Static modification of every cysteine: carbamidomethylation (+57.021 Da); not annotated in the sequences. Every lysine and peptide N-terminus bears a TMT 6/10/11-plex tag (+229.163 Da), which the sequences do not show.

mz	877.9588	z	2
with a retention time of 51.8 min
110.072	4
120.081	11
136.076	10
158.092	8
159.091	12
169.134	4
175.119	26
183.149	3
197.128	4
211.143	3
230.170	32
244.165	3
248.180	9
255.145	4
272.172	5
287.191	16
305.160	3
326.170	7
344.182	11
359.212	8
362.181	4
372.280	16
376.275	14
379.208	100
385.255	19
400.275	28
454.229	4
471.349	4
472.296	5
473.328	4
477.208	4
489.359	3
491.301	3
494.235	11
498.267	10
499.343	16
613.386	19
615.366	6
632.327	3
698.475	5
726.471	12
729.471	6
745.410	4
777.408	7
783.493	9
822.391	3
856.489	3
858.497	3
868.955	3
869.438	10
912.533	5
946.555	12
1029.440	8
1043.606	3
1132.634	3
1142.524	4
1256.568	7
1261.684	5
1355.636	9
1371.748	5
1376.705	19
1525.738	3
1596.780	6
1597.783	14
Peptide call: GIVNLGYWEN[Deamidated]GFR (high, 99%)
Elemental formula: C79[13C]4H120N19[15N]O22; Monoisotopic mass: 1753.8991 Da; Mass error: +2.3 ppm; Share of listed intensity explained: 68%; Order not shown by the fragments: G11-F12
Ions assigned: y3+ 379.208, whole tag 230.170, b2+ 400.275, y1+ 175.119, b4+ 613.386, b10+ 1376.705, b3+ 499.343, b1+ 287.191, a2+ 372.280, b7+ 946.555, imm(W) 159.091, b5+ 726.471, imm(F) 120.081, y4+ 494.235, imm(Y) 136.076, precursor-NH3++ 869.438, y11+ 1355.636, b6+ 783.493, y8+ 1029.440, y1-NH3+ 158.092, y10+ 1256.568, a5+ 698.475, b9+ 1261.684, y3-NH3+ 362.181, y9+ 1142.524, y4-NH3+ 477.208, a3+ 471.349, b8+ 1132.634, precursor-H2O++ 868.955, y2-NH3+ 305.160

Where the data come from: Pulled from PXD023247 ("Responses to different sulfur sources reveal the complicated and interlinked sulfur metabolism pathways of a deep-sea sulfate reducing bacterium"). Sample origin: Oceanidesulfovibrio marinus. Sample details: run type: fraction series; strain: CS1; material: cells. The proteins were cleaved with trypsin. The mass spectrometer used was Q Exactive Plus, with HCD as the fragmentation method.